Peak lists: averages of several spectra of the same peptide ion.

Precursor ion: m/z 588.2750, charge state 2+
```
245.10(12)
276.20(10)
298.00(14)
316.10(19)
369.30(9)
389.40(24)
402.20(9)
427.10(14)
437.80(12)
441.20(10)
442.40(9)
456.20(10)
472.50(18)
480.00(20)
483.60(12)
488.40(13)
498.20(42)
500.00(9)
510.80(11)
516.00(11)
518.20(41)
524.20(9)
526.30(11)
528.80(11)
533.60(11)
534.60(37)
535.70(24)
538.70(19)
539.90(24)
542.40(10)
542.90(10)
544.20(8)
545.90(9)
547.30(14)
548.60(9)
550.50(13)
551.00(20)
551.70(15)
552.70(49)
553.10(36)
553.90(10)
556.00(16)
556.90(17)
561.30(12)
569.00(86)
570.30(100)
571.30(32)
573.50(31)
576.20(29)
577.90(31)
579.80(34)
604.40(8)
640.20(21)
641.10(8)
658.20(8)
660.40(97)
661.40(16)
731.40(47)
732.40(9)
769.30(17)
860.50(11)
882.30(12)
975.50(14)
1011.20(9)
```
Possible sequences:
1) EADEAAAEIEK: 0.99
Modifications: none
Theoretical neutral mass: 1174.5354 Da
Share of listed intensity explained: 30%
Backbone bonds with an ion: 6 of 10
Protein: Protein CASP (coy1, O59795)
Residues: 27-37
Marked peaks:
  276.20 y2
  316.10 b3
  427.10 b4-H2O
  488.40 y9++
  498.20 b5-H2O
  518.20 y4
  640.20 b7-H2O
  641.10 b7-H2O M+1
  658.20 b7
  660.40 y6
  661.40 y6 M+1
  731.40 y7
  732.40 y7 M+1
  769.30 b8-H2O
  860.50 y8
  882.30 b9-H2O
  975.50 y9

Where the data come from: Species: Schizosaccharomyces pombe. The peptide ions were fragmented by CID. The fragment scans are low resolution (about ±0.5 m/z).